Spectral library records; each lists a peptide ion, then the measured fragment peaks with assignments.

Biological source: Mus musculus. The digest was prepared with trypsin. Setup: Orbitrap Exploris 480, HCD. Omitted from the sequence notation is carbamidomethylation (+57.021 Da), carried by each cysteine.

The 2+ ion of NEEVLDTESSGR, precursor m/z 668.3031
110.071	17	?
120.081	12	?
129.102	25	?
136.075	7	?
147.112	10	?
155.082	6	?
173.128	11	?
175.119	23	y1
185.092	6	?
198.087	6	?
201.124	9	?
216.098	17	a2
226.082	9	b2-H2O
230.114	9	?
230.149	13	?
244.093	33	b2
259.140	8	?
262.118	19	?
294.148	23	?
340.160	7	?
345.157	6	?
347.208	8	?
351.202	6	?
356.108	7	b3-NH3
358.170	6	?
359.160	6	?
366.178	6	?
373.135	35	b3
375.202	14	?
389.251	11	?
390.254	14	?
402.086	10	?
406.205	9	y4
407.232	9	?
458.241	10	?
485.217	9	?
494.240	9	?
515.768	7	?
524.753	7	?
531.758	7	?
553.321	13	?
591.297	9	?
604.345	100	?
608.298	17	?
633.305	7	?
636.291	25	y6
650.324	15	?
651.318	17	?
680.336	10	?
720.350	6	?
751.323	38	y7
793.416	15	?
821.402	14	?
836.399	6	?
864.411	55	y8
892.432	6	?
947.503	7	?
951.414	6	?
963.477	27	y9
965.503	7	?
1048.487	7	?
1062.508	5	?
1092.515	25	y10
1135.506	6	?
Reliability: very strong, 99%

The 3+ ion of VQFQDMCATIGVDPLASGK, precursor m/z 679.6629
110.071	59	?
120.081	93	imm. F
129.102	100	y1-H2O
130.065	15	?
130.086	29	y1-NH3
133.043	19	imm. C(cam)
136.076	79	?
144.081	37	?
147.113	44	y1
159.091	19	?
171.149	28	?
173.128	76	?
175.119	34	?
183.149	26	?
185.165	39	?
186.087	15	?
187.108	20	y2-NH3
187.145	22	?
199.181	30	?
201.124	22	?
204.134	35	y2
211.143	19	?
213.160	26	?
215.139	20	?
227.175	19	?
227.790	14	?
228.133	31	b2
239.113	21	?
244.163	18	?
273.118	17	?
282.179	15	internal PLA
285.131	25	?
289.162	27	?
301.187	35	?
305.182	21	?
310.211	14	?
314.169	16	?
328.168	18	?
362.204	19	y4
392.220	18	?
414.177	19	?
418.205	50	?
477.218	36	?
517.264	45	?
555.272	29	?
572.340	62	y6
573.333	15	?
656.296	18	?
685.417	15	?
687.354	16	y7
691.310	14	?
740.355	64	?
749.332	22	b6
785.336	15	?
786.428	14	y8
803.390	16	?
839.427	28	?
843.459	53	y9
844.518	25	?
883.389	14	?
953.434	16	?
956.527	14	y10
1013.541	22	?
1157.605	22	?
Reliability: very strong, 99%

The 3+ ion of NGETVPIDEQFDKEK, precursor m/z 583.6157
110.071	30	?
120.081	96	imm. F
127.050	10	?
129.102	46	y1-H2O
130.086	23	y1-NH3
136.076	51	?
144.077	16	a2
147.113	41	y1
172.072	28	b2
173.128	29	internal TV-CO
175.119	15	?
183.149	52	internal PI-CO
187.071	9	internal GE
201.123	9	internal TV
211.144	15	internal PI
213.087	11	?
219.149	39	?
242.077	10	?
247.144	9	?
249.159	16	?
262.119	12	?
267.060	8	?
270.109	13	internal GET-H2O
284.087	11	b3-NH3
285.134	10	?
288.118	10	internal GET
301.113	15	b3
310.177	9	?
326.171	19	internal PID
367.123	10	?
369.175	9	?
373.139	9	?
384.151	9	b4-H2O
385.133	9	b4-NH3
392.181	19	?
404.251	17	y3
441.212	9	?
455.213	8	internal PIDE
474.225	9	?
519.279	11	y4
544.320	9	?
567.277	20	y9-H2O(2+)
615.804	8	y10-H2O(2+)
616.304	10	y10-H2O(2+) 13C
624.808	100	y10(2+)
666.346	44	y5
675.324	43	?
676.336	22	?
774.390	9	?
779.431	21	?
794.405	10	y6
845.367	12	?
882.468	15	?
889.425	18	?
890.445	18	?
906.432	9	?
907.478	13	?
919.488	30	?
923.446	14	y7
953.410	8	?
1021.493	8	?
1038.473	57	y8
1151.557	18	y9
1248.611	46	y10
Reliability: very strong, 99%

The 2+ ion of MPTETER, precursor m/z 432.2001
110.071	18	?
112.087	7	imm. R-NH3
115.086	4	?
116.070	5	?
120.081	4	?
128.095	5	?
129.102	44	?
130.086	19	?
136.076	9	?
143.118	10	?
147.113	26	?
155.081	4	?
158.092	8	y1-NH3
171.113	14	internal PT-CO
175.119	45	y1
181.097	7	internal PT-H2O
187.144	4	?
199.108	9	internal PT
201.104	6	a2
216.098	4	?
231.096	4	internal TE
244.165	8	?
245.124	11	?
258.145	11	?
298.537	5	?
304.163	4	y2
320.038	4	?
328.552	4	?
336.108	9	?
345.116	12	?
348.197	5	?
351.630	6	?
358.122	4	?
360.636	6	?
361.561	4	?
366.680	50	y6(2+)
367.128	7	?
379.638	14	?
380.134	4	?
382.646	4	?
388.185	4	y3-NH3
388.643	16	?
401.650	5	?
405.209	22	y3
408.198	6	?
410.655	7	?
414.095	4	?
414.251	6	?
415.239	6	?
473.139	6	?
516.241	5	y4-H2O
519.147	4	?
534.253	38	y4
591.279	9	?
617.286	6	y5-H2O
623.353	4	?
630.175	4	?
635.299	100	y5
645.281	11	?
647.355	5	?
688.318	5	?
714.340	9	y6-H2O
715.328	6	y6-NH3
732.352	88	y6
Reliability: very strong, 99%

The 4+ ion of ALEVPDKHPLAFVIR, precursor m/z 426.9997
110.071	18	imm. H
120.081	48	imm. F
129.102	30	?
136.075	27	?
141.102	10	?
147.112	12	?
155.118	11	?
157.133	65	a2
175.119	28	y1
183.113	30	?
183.148	19	?
185.128	21	b2
197.128	12	?
200.139	62	?
201.123	52	?
211.143	11	?
215.139	22	?
218.149	10	?
228.133	12	?
229.117	8	?
231.123	35	?
243.133	30	?
271.176	9	y2-NH3
283.145	15	?
288.203	27	y2
314.169	11	b3
330.696	12	?
341.181	17	internal PDK
383.853	14	?
387.271	20	y3
392.857	26	?
405.212	13	?
407.864	9	?
408.261	11	y7(2+)
431.587	13	y11(3+)
453.722	8	?
454.202	21	?
454.694	10	?
460.230	30	?
462.726	20	?
463.203	11	?
476.789	10	y8(2+)
478.243	7	internal PDKH
509.238	7	?
509.733	8	?
518.241	32	?
524.735	7	?
527.248	25	?
527.355	20	?
527.743	8	?
532.239	11	?
534.339	21	y4
541.367	11	?
542.374	17	?
583.789	8	?
605.376	43	y5
626.423	14	?
646.876	25	y11(2+)
688.340	8	?
718.457	15	y6
759.418	8	?
815.513	100	y7
872.460	7	b8-H2O
952.573	16	y8
Reliability: very strong, 99%